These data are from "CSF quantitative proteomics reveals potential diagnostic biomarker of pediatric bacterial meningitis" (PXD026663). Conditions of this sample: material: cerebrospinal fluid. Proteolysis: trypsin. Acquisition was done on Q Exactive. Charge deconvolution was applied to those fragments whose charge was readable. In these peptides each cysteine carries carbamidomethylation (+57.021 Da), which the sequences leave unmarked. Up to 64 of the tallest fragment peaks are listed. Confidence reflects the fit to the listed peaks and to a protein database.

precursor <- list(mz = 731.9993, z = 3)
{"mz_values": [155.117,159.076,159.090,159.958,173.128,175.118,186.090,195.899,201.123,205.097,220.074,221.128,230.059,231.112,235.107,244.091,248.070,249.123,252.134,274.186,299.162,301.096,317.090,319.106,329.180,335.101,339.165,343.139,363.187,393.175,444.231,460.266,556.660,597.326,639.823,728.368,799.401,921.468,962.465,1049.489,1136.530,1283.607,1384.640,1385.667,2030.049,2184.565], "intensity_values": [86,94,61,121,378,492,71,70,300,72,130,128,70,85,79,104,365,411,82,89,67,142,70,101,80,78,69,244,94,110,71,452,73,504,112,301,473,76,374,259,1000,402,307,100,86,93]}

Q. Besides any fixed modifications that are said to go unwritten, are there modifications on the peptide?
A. No reportable modification.

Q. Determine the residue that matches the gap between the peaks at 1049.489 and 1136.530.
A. Measured gap 87.041 versus residue mass 87.032: a match to serine (S).

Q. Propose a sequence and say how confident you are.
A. LSCSASGFTFSSYAMHWVR
Estimated confidence: very high, 99%
Not ruled out: none close

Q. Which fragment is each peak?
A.
- internal-SA, 159.076
- imm W, 159.090
- a2+, 173.128
- y1+, 175.118
- b2+, 201.123
- internal-GF, 205.097
- internal-SC-CO, 220.074
- internal-FT-CO, 221.128
- internal-SC-H2O, 230.059
- internal-FT-H2O, 231.112
- internal-FS, 235.107
- internal-SC, 248.070
- internal-FT, 249.123
- y2+, 274.186
- y4++, 299.162
- internal-CSA-H2O, 301.096
- internal-SCS-H2O, 317.090
- internal-CSA, 319.106
- internal-SCS, 335.101
- b3-H2O+, 343.139
- internal-SGFT, 393.175
- y3+, 460.266
- y4+, 597.326
- y5+, 728.368
- y6+, 799.401
- y7+, 962.465
- y8+, 1049.489
- y9+, 1136.530
- y10+, 1283.607
- y11+, 1384.640

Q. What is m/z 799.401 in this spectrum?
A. At m/z 799.401 the ion is y6+, which denotes the last 6 residues (AMHWVR), charge 1+.